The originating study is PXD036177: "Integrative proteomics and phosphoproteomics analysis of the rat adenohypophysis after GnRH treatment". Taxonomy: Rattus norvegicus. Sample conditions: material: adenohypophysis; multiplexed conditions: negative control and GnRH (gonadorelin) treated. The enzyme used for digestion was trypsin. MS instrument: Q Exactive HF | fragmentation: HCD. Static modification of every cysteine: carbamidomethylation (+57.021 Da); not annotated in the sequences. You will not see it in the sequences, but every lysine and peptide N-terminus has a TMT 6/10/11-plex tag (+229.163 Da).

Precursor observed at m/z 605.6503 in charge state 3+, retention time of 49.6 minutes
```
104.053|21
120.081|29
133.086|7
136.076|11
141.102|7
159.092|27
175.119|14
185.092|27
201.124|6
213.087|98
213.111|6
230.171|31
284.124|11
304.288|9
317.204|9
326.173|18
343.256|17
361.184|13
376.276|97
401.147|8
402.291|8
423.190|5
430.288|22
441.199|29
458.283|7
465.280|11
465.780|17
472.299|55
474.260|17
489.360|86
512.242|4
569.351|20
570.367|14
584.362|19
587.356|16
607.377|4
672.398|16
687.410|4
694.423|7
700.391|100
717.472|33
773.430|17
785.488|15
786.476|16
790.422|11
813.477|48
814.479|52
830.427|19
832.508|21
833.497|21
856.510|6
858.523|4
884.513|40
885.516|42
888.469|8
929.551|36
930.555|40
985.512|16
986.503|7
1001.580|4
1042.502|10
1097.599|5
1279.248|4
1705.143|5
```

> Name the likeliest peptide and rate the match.
1) SLPGMDPDWLIGER, 0.99

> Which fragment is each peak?
104.053 Imm-M, 159.092 Imm-W, 175.119 y1, 230.171 intact tag, 317.204 b1, 361.184 y3, 402.291 a2, 430.288 b2, 474.260 y4, 569.351 y5-H2O, 584.362 b4, 587.356 y5, 773.430 y6, 830.427 b6, 888.469 y7, 985.512 y8, 1042.502 b8

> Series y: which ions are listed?
y1, y3, y4, y5, y6, y7 and y8.

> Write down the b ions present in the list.
b1, b2, b4, b6 and b8.